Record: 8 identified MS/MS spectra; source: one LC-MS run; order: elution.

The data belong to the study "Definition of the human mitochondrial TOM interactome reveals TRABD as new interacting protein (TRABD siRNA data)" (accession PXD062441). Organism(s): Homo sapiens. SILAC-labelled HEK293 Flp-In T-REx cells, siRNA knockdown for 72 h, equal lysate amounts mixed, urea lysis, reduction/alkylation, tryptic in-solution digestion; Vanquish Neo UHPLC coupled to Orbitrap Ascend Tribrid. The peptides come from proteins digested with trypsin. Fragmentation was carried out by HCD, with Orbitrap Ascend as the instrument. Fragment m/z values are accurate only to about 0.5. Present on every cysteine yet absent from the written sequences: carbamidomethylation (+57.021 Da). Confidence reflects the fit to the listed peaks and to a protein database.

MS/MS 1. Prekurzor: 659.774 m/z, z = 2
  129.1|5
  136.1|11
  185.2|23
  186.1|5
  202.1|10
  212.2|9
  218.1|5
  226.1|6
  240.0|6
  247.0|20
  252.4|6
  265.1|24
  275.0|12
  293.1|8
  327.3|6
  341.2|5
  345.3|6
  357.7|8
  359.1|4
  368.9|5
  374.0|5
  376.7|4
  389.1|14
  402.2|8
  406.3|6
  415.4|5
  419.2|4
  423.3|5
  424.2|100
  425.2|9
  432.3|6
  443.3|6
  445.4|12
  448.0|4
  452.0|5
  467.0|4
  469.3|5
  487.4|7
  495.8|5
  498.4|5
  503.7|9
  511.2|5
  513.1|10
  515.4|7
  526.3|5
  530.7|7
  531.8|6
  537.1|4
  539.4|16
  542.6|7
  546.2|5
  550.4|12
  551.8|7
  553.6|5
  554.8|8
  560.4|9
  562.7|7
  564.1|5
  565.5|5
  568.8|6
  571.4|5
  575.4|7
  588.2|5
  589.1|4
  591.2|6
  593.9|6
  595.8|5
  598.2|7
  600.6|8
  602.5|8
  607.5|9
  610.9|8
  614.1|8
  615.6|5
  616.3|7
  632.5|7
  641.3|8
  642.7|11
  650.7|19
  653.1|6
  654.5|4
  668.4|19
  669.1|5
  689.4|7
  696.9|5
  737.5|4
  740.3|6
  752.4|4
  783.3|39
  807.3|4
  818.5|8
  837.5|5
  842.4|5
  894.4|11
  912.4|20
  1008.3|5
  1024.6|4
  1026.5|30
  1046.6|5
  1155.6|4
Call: EYNEDEDPAAR(+10)
Conf.: 0.99
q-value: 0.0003
Organism: Homo sapiens
Fragment assignments:
imm(Y)	136.1
y1	185.2
a2	265.1
b2	293.1
y3	327.3
b3-H2O	389.1
y4-H2O	406.3
y4	424.2
y4+i	425.2
y5	539.4
prec-H2O^2	650.7
y6	668.4
y7	783.3
y8-H2O	894.4
y8	912.4
y9	1026.5

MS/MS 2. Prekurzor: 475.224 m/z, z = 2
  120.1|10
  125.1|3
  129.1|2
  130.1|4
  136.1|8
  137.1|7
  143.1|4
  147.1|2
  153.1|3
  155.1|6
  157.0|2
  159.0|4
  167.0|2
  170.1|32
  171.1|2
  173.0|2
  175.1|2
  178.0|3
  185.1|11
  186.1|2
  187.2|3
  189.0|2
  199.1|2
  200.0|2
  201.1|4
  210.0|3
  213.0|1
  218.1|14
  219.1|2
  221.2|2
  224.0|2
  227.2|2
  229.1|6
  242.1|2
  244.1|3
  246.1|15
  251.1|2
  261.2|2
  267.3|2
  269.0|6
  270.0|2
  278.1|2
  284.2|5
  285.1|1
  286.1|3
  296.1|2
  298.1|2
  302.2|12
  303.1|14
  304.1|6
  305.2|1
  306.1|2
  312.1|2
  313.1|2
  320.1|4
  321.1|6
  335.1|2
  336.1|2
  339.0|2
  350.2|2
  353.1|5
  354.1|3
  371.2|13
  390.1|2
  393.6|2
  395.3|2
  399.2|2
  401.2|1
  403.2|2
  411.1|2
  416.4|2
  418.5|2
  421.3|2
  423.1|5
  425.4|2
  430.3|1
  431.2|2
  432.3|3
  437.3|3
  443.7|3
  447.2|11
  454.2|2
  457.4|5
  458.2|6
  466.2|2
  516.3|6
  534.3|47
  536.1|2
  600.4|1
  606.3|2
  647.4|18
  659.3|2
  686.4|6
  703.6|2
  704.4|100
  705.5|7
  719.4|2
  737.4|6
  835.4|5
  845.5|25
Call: NMGLYGER(+10)
Conf.: 0.99
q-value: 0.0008
Organism: Homo sapiens
Fragment assignments:
imm(Y)	136.1
y1	185.1
a2	218.1
b2-NH3	229.1
b2	246.1
b3-NH3	286.1
b3	303.1
y3	371.2
b4-NH3	399.2
y4-H2O	516.3
y4	534.3
y5	647.4
y6-H2O	686.4
y6	704.4
y6+i	705.5
y7	835.4

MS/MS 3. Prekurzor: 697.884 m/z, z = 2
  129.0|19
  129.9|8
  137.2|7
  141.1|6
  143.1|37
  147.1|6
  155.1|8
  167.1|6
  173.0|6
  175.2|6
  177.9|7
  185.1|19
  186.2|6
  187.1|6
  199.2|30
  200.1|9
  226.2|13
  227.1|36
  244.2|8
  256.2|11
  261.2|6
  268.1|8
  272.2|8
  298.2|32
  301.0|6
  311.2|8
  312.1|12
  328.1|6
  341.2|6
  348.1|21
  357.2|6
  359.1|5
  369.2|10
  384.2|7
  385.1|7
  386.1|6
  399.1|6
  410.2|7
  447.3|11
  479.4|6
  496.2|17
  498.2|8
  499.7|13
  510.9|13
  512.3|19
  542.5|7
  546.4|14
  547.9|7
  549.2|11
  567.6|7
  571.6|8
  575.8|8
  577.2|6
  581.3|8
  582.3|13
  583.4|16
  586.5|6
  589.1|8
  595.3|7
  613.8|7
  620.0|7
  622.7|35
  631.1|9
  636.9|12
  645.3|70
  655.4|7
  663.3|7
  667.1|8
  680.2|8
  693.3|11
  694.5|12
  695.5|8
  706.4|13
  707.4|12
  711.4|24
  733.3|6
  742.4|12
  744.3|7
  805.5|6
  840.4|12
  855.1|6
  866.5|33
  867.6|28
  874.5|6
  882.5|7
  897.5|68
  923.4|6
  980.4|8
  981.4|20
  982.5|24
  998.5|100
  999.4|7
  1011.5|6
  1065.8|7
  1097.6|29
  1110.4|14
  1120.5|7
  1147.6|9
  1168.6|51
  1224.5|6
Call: LLAVTGEQAQQAR(+10)
Conf.: 0.99
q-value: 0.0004
Organism: Homo sapiens
Fragment assignments:
y1-H2O	167.1
y1	185.1
a2	199.2
b2	227.1
y2	256.2
b3	298.2
a4	369.2
y3	384.2
y9^2	499.7
y4	512.3
y10^2	549.2
y5	583.4
y6	711.4
y7	840.4
y8	897.5
y9	998.5
y9+i	999.4
b10	1011.5
y10	1097.6
y11	1168.6

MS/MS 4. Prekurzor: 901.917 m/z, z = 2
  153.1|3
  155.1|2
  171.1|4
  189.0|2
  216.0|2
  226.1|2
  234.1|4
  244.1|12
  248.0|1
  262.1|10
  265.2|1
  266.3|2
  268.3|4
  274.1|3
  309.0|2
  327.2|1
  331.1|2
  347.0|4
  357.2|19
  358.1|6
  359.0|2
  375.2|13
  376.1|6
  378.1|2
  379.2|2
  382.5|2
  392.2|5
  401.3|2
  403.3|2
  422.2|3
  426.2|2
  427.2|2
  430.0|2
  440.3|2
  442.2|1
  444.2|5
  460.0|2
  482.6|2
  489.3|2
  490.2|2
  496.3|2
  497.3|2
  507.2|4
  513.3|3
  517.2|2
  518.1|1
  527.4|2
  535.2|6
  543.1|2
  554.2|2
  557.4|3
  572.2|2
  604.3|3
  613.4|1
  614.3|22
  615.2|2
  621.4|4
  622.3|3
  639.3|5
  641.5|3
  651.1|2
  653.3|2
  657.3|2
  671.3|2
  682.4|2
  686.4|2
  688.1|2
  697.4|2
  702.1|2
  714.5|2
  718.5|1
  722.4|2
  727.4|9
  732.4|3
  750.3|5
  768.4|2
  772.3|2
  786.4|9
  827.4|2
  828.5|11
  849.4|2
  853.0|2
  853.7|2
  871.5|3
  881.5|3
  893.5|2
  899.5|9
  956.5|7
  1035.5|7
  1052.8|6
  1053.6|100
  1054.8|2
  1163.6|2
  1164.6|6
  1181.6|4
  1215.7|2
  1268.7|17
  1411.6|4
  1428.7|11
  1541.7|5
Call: CTLCSQPGATIGCEIK(+8)
Conf.: 0.99
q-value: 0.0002
Organism: Homo sapiens
Fragment assignments:
y1	155.1
a2	234.1
b2-H2O	244.1
b2	262.1
y2	268.3
b3-H2O	357.2
b3-H2O+i	358.1
b3	375.2
y3-H2O	379.2
a4	507.2
b4	535.2
y4	557.4
b5-H2O	604.3
y5	614.3
y5+i	615.2
y6	727.4
b6-H2O	732.4
b6	750.3
y7	828.5
y8-H2O	881.5
y8	899.5
y9	956.5
y10-H2O	1035.5
y10	1053.6
y11-NH3	1164.6
y11	1181.6
y12	1268.7
y13-NH3	1411.6
y13	1428.7

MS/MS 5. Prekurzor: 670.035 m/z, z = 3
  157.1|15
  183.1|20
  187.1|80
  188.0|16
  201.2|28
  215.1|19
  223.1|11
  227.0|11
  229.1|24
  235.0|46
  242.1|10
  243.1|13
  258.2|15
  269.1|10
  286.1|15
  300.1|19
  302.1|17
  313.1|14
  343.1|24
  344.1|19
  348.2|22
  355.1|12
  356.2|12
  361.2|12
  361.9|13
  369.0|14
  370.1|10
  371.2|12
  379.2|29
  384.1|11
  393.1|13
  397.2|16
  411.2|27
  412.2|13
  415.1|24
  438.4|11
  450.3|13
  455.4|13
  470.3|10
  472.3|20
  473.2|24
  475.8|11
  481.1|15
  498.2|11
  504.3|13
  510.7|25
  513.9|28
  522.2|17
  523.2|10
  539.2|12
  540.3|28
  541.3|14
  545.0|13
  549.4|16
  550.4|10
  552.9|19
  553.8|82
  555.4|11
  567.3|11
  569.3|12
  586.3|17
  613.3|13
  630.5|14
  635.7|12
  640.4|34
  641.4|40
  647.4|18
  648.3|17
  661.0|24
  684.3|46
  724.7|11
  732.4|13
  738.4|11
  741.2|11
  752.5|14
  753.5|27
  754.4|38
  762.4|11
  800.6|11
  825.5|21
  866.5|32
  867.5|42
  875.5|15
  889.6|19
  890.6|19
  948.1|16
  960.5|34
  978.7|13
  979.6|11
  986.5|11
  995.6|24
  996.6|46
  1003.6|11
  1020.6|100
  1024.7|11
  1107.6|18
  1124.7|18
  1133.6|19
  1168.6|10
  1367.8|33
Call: LDGEIIPHIPANQEVLNK(+8)
Conf.: 0.99
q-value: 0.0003
Organism: Homo sapiens
Fragment assignments:
a2	201.2
b2	229.1
a3	258.2
y2	269.1
b3	286.1
b4-H2O	397.2
b8^2	438.4
y9^2	510.7
y10^2	567.3
a6	613.3
b6	641.4
y12^2	684.3
y6 or b7	738.4
y13^2	741.2
b8	875.5
y17^2	948.1
y9	1020.6
y10	1133.6
y12	1367.8

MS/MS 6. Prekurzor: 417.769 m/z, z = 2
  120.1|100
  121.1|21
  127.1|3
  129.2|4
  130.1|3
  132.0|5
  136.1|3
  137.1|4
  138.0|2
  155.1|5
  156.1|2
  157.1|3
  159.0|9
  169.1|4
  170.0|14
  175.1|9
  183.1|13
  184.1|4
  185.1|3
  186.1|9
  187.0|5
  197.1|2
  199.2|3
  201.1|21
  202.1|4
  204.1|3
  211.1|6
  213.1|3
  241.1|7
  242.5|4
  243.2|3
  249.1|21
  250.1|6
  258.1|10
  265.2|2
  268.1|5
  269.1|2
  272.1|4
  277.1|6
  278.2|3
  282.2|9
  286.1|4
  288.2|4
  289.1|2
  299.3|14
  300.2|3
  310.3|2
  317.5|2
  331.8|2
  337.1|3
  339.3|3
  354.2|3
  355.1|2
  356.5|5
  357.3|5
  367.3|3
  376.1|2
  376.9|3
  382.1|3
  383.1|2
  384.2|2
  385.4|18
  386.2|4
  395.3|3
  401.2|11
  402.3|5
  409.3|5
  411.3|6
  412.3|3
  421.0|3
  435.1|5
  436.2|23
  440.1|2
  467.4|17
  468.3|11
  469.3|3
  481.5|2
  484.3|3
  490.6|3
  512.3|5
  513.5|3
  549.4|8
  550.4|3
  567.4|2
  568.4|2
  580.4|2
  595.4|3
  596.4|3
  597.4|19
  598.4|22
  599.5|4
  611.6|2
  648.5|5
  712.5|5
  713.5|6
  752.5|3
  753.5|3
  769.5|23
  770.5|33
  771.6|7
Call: WVIPALK(+8)
Conf.: 0.90
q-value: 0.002
Fragment assignments:
y1	155.1
a2	258.1
b2	286.1
y3	339.3
y4	436.2
y5	549.4
y5+i	550.4
b5	567.4
y6	648.5

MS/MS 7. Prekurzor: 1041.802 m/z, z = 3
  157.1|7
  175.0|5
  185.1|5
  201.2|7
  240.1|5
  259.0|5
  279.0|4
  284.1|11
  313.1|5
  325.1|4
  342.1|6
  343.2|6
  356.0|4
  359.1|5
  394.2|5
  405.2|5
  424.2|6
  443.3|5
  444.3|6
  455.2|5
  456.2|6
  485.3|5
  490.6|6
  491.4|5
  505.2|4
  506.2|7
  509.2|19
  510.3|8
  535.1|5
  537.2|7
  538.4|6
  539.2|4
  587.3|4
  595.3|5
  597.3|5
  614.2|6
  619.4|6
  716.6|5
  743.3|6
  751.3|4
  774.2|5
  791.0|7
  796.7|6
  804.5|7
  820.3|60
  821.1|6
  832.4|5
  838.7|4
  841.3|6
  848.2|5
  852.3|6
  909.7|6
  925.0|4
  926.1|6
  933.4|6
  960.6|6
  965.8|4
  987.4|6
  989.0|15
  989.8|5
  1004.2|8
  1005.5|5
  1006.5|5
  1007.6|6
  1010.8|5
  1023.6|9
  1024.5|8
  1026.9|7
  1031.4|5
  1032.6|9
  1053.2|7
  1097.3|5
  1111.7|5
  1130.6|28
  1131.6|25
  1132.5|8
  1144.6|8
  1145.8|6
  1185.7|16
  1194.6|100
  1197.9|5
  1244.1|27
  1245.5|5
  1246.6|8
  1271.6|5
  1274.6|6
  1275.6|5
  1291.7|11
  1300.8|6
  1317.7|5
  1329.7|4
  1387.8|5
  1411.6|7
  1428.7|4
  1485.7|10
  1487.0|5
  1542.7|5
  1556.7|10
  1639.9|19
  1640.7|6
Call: YDGSTIVPGEQGAEYQHFIQQCTDDVR(+10)
Conf.: 0.99
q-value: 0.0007
Organism: Homo sapiens
Fragment assignments:
y1	185.1
b2	279.0
y2	284.1
b4-H2O	405.2
b5-H2O	506.2
y5-H2O	597.3
y14^2	925.0
y15^2	960.6
y16^2	989.0
y8	1031.4
y17^2	1053.2
b11-NH3	1130.6
b11-NH3+i	1131.6
y9	1144.6
y9+i	1145.8
y20-H2O^2	1185.7
y20^2	1194.6
y21^2	1244.1
y10	1291.7
y22^2	1300.8
y11	1428.7
y12	1556.7

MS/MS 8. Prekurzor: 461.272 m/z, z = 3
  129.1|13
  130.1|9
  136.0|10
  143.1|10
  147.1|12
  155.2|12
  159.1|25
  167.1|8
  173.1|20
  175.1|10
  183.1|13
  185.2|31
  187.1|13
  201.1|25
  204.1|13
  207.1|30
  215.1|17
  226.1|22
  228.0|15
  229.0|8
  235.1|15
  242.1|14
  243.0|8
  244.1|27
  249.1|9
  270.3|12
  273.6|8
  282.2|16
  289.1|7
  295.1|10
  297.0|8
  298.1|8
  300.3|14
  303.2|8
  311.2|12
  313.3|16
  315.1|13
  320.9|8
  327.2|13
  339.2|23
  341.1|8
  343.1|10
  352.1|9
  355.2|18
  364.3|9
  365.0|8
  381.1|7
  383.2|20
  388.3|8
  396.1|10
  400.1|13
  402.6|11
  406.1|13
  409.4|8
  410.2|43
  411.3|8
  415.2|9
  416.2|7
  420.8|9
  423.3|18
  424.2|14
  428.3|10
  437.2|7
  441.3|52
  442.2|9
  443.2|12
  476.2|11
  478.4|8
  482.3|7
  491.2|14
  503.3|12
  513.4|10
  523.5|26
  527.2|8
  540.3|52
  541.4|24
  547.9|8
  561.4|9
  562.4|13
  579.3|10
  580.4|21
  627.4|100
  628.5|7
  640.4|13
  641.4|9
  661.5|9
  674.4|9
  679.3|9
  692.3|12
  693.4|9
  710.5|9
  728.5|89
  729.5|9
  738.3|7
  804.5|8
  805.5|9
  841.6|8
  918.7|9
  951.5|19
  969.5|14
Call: LSVLGAITSVQQR(+10)
Conf.: 0.99
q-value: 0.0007
Organism: Homo sapiens
Fragment assignments:
y1-H2O	167.1
a2	173.1
b2-H2O	183.1
y1	185.2
b2	201.1
b4^2	207.1
b3-H2O	282.2
b3	300.3
y2	313.3
y6^2	365.0
y3-H2O	423.3
y3	441.3
y3+i	442.2
y4	540.3
y5	627.4
y5+i	628.5
y6	728.5
y6+i	729.5
y7	841.6
y9	969.5